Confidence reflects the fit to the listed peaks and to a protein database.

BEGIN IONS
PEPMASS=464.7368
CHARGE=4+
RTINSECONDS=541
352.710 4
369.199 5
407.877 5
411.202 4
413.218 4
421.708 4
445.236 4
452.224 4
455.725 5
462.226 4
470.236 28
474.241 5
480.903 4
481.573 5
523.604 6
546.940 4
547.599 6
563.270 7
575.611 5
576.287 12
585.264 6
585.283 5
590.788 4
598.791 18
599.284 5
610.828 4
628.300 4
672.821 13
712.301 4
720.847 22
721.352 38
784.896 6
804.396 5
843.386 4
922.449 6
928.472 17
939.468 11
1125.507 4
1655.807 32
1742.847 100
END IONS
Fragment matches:
369.199 y3
585.283 y5
421.708 y7²⁺
939.468 y8
470.236 y8²⁺
1125.507 y10
563.270 y10²⁺
598.791 y11²⁺
720.847 y13²⁺
480.903 y13³⁺
784.896 y14²⁺
523.604 y14³⁺
1655.807 y15
1742.847 y16
922.449 y8-NH3
804.396 b15-NH3²⁺
928.472 precursor²⁺
599.284 int PFAGEP
721.352 y13²⁺ 13C
Candidate: LSSKPFAGEPEKSEHGR
Confidence in the match: 0.99
PTMs: none; Calculated monoisotopic mass: 1854.9224 Da; Precursor error: -2.3 ppm; Share of listed intensity explained: 75%; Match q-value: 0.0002; Order not fixed by the main ion series: P5-F6, G8-E9, E11-K12, S13-E14, H15-R17

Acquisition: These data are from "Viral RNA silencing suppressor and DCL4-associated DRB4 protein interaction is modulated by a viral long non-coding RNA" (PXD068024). The sample is from Nicotiana benthamiana. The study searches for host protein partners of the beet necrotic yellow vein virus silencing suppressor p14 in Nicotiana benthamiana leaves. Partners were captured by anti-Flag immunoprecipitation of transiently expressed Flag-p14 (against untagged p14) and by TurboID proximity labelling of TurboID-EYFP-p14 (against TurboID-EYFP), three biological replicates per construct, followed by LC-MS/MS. The sample: material: leaf; treatment: TurboID-EYFP-p14 (bait); extract: streptavidin enrichment of biotinylated proteins; dose: 200 µM biotin; time: 40 h post-infiltration plus 6 h biotin; method: timsTOF Pro 2, DDA. The digesting enzyme was trypsin.